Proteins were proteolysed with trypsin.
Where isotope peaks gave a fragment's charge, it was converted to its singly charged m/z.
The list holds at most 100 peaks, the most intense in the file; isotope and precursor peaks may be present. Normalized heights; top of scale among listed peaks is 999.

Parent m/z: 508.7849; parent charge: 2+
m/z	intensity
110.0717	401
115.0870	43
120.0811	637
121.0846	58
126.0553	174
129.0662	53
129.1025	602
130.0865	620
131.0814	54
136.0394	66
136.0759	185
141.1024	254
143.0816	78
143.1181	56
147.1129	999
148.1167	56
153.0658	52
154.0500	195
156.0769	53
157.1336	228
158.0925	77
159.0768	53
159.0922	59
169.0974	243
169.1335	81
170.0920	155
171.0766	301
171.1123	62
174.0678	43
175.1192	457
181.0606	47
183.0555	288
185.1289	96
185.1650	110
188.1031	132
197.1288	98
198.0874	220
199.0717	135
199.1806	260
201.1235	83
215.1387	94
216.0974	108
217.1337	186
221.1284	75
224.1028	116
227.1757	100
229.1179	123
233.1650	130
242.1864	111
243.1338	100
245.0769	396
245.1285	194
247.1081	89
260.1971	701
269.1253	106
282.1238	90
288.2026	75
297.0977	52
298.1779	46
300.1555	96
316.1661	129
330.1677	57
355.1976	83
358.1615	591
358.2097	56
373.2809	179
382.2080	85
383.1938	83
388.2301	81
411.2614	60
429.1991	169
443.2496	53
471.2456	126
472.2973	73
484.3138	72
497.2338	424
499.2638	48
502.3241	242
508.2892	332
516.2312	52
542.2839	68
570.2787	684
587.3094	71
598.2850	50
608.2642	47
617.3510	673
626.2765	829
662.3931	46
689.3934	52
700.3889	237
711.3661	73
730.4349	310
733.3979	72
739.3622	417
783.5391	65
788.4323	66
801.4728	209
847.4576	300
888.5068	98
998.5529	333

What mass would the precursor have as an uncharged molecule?
With 1.00728 as the proton mass, (m/z − 1.00728) × 2 = 1015.555 Da.

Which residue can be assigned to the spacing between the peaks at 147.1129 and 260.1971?
Gap 113.0842: leucine or isoleucine (L/I), residue mass 113.0841.

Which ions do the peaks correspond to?
147.1129 y1 +K, 260.1971 y2 +I, 373.2809 y3 +I, 502.3241 y4 +E, 617.3510 y5 +D, 730.4349 y6 +L, 801.4728 y7 +A, 888.5068 y8 +S, 216.0974 b2 +QS, 129.1025 y1-H2O, 130.0865 y1-NH3, 242.1864 y2-H2O, 484.3138 y4-H2O, 198.0874 b2-H2O, 199.0717 b2-NH3, 269.1253 b3-H2O, 382.2080 b4-H2O, 383.1938 b4-NH3, 497.2338 b5-H2O, 626.2765 b6-H2O, 739.3622 b7-H2O, 188.1031 a2, 300.1555 internal-ALD, 358.1615 internal-LDE, 429.1991 internal-ALDE, 471.2456 internal-LDEI, 148.1167 y1 M+1

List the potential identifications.
* QSALDEIIK: 0.99

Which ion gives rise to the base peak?
m/z 147.1129 = y1; the last residue (K), charge 1+.

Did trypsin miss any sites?
Zero missed sites.

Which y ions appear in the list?
y1, y2, y3, y4, y5, y6, y7 and y8.

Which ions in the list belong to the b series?
b2.